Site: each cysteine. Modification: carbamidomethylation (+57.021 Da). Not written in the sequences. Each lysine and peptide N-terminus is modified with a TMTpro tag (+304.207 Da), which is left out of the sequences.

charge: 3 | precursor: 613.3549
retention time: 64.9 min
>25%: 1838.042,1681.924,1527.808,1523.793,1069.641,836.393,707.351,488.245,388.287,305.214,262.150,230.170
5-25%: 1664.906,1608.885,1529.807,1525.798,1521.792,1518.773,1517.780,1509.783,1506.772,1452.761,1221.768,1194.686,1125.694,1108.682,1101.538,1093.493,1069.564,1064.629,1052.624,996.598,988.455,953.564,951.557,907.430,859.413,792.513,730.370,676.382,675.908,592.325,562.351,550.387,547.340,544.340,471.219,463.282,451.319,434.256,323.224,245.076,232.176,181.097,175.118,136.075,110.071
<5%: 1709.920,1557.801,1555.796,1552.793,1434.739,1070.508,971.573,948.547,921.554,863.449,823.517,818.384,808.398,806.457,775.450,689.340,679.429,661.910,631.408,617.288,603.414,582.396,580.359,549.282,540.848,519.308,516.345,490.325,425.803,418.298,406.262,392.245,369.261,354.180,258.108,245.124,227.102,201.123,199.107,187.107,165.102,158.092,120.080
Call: KLEELEPESR
Probability: 0.99
Alternative assignments: n/a
Chemical formula: C68[13C]14H138N16[15N]4O26 | Monoisotopic mass: 1837.0442 Da | Mass error: -0.7 ppm | Explained intensity: 23% | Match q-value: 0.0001 | Protein match: Large ribosomal subunit protein mL54 (Mrpl54, Q9CPW3) | Location: 103-112 | Taxon: Mus musculus | Measured neutral mass: 1837.043 Da | Order not shown by the fragments: P7-E8
Identified fragments: y1 (175.12), y2 (262.15), y4 (488.25), y5 (617.29), y6 (730.37), y7 (859.41), y8 (988.46), y9 (1101.54), b1(2+) (369.26), b2(2+) (425.80), b3(2+) (490.33), b4 (1108.68), b5 (1221.77), b6(2+) (675.91), y1-NH3 (158.09), y2-NH3 (245.12), y4-NH3 (471.22), parent (1838.04), intact tag (305.21)

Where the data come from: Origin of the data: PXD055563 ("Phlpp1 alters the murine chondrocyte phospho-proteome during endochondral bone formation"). Species sampled: Mus musculus. Experimental condition: material: chondrocytes; extract: total protein (unenriched); fraction: 11. Proteolytic enzyme: trypsin. Instrument for these spectra: Orbitrap Fusion Lumos.